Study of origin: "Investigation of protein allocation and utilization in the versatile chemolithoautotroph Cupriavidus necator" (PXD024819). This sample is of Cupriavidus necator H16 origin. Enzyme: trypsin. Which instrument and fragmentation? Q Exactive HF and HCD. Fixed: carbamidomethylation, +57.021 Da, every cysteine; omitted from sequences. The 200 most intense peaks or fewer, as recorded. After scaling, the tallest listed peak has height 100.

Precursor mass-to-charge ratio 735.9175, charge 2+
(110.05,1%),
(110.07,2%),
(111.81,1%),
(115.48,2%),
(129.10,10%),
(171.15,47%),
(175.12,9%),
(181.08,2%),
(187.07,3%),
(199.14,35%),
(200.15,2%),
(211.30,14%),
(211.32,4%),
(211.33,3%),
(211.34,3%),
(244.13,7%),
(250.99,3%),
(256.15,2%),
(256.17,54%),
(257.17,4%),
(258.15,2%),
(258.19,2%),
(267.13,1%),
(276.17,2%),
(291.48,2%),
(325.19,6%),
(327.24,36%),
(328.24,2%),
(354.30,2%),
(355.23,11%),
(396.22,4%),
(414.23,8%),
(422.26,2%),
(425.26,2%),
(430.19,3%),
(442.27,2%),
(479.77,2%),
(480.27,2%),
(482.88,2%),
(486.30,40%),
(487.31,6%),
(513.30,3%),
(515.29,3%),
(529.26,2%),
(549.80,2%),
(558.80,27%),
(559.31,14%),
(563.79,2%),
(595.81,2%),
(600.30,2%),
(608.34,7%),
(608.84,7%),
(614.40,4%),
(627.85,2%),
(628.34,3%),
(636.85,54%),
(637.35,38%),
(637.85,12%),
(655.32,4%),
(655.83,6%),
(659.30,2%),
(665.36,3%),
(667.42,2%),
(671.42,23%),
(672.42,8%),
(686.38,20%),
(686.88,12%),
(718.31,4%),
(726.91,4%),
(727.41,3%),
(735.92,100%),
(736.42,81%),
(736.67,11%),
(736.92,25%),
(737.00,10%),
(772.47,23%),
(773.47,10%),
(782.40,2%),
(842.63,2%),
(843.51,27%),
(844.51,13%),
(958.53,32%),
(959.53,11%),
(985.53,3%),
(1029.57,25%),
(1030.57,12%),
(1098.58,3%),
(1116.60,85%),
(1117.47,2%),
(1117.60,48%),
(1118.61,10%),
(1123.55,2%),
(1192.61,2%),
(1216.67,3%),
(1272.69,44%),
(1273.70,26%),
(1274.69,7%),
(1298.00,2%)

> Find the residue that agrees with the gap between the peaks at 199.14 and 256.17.
The step is 57.03; glycine (G) has residue mass 57.02 and matches it.

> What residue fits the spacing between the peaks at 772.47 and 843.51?
Difference 71.04, in line with alanine (A) (residue mass 71.04).

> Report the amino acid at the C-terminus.
Arginine, symbol R.

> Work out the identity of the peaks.
735.92 -> precursor^2, 1116.60 -> y11, 736.42 -> precursor^2+i, 256.17 -> b3, 636.85 -> y13^2, 1117.60 -> y11+i, 171.15 -> a2, 1272.69 -> y13, 486.30 -> y4, 637.35 -> y13^2+i, 327.24 -> a4, 199.14 -> b2, 958.53 -> y9, 843.51 -> y8, 558.80 -> y11^2, 1273.70 -> y13+i, 1029.57 -> y10, 736.92 -> precursor^2+2i, 772.47 -> y7, 671.42 -> y6, 686.38 -> y14^2, 559.31 -> y11^2+i, 844.51 -> y8+i, 1030.57 -> y10+i, 686.88 -> y14^2+i, 637.85 -> y13^2+2i, 355.23 -> b4, 959.53 -> y9+i, 1118.61 -> y11+2i, 773.47 -> y7+i, 175.12 -> y1, 672.42 -> y6+i, 608.34 -> y12^2, 608.84 -> y12^2+i, 244.13 -> internal-GVS, 487.31 -> y4+i, 257.17 -> b3+i, 726.91 -> precursor-H2O^2, 614.40 -> y5, 1098.58 -> y11-H2O, 515.29 -> y10^2, 628.34 -> y13-H2O^2+i, 727.41 -> precursor-H2O^2+i, 187.07 -> internal-AD, 513.30 -> b6, 985.53 -> b11, 422.26 -> y8^2, 479.77 -> y9^2, 627.85 -> y13-H2O^2, 328.24 -> a4+i, 480.27 -> y9^2+i, 200.15 -> b2+i, 276.17 -> y2, 782.40 -> b9-H2O, 549.80 -> y11-H2O^2, 258.15 -> internal-VSA, 442.27 -> b5

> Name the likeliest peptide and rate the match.
VVGVSADATGKPITR
Probability correct: 0.99

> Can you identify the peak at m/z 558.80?
Ion: y11^2. m/z: 558.80. Corresponds to the last 11 residues (SADATGKPITR), charge 2+.

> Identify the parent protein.
Type IV secretion system protein (E6A55_34030, A0AAF1D5T7), residues 71 to 85 (not unique: other genes encoding it, 1).

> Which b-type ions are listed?
b2, b3, b4, b5, b6 and b11.